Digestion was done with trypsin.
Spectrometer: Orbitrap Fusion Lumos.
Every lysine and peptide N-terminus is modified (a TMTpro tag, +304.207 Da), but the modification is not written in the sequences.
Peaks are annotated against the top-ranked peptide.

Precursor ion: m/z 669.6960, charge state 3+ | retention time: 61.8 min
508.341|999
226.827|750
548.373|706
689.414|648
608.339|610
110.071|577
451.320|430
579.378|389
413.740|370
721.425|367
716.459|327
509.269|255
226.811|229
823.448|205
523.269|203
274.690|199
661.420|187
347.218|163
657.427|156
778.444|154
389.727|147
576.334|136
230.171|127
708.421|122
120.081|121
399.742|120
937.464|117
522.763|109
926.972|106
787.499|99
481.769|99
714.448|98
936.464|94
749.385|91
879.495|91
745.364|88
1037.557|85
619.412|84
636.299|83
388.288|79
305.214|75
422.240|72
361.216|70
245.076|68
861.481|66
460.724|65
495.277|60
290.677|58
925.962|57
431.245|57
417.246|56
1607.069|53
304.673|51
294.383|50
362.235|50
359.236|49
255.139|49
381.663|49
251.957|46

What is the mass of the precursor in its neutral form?
Result 2006.066 Da; calc: (m/z − 1.00728) × 3.

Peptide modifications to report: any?
Yes, the following: oxidation on M2.

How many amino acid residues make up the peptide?
Residues: 14.

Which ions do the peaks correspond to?
451.320 [y1 +K], 508.341 [y2 +G], 579.378 [y3 +A], 708.421 [y4 +E], 823.448 [y5 +D], 362.235 [b1 +G], 509.269 [b2 +M(+15.99)], 608.339 [b3 +V], 721.425 [b4 +I], 778.444 [b5 +G], 879.495 [b6 +T], 1037.557 [b8 +TG], 657.427 [b4-CH4SO], 714.448 [b5-CH4SO], 861.481 [b6-H2O], 120.081 [immonium F], 305.214 [intact tag]

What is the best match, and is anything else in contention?
GM(+15.99)VIGTTGFDEAGK - secure, 99%

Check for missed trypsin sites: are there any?
None present.